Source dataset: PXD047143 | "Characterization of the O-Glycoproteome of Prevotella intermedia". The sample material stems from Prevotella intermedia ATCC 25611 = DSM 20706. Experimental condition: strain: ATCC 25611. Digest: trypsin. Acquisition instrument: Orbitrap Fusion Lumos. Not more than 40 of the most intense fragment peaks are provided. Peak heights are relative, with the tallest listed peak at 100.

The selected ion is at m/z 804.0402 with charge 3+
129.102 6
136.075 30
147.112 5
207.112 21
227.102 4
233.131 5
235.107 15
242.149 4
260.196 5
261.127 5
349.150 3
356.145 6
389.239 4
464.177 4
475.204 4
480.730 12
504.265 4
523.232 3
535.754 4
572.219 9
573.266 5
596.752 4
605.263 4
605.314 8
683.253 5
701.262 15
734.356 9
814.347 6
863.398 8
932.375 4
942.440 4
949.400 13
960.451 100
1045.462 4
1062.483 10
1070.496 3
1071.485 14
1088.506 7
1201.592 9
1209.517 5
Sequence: YANDNKENIM[+15.9949]LQPEETDEIK (99%)
Error: -0.8 ppm
Matched intensity: 96%
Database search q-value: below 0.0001
Stretches of unproven order: Y1-A2, N5-N8
Marked peaks:
129.102 6 y1-H2O
136.075 30 immonium Y
147.112 5 y1
207.112 21 a2
227.102 4 int. PE
233.131 5 int. IM[+15.9949]-CO
235.107 15 b2
242.149 4 int. LQ
260.196 5 y2
261.127 5 int. IM[+15.9949]
349.150 3 b3
356.145 6 int. PEE
389.239 4 y3
464.177 4 b4
475.204 4 b8++
480.730 12 y8++
504.265 4 y4
523.232 3 b9-NH3++
535.754 4 y9-H2O++
572.219 9 int. PEETD
573.266 5 unknown
596.752 4 b10-NH3++
605.263 4 b10++
605.314 8 y5
683.253 5 unknown
701.262 15 int. PEETDE
734.356 9 y6
814.347 6 unknown
863.398 8 y7
932.375 4 b8-NH3
942.440 4 y8-H2O
949.400 13 b8
960.451 100 y8
1045.462 4 b9-NH3
1062.483 10 b9
1070.496 3 y9-H2O
1071.485 14 y9-NH3
1088.506 7 y9
1201.592 9 y10
1209.517 5 b10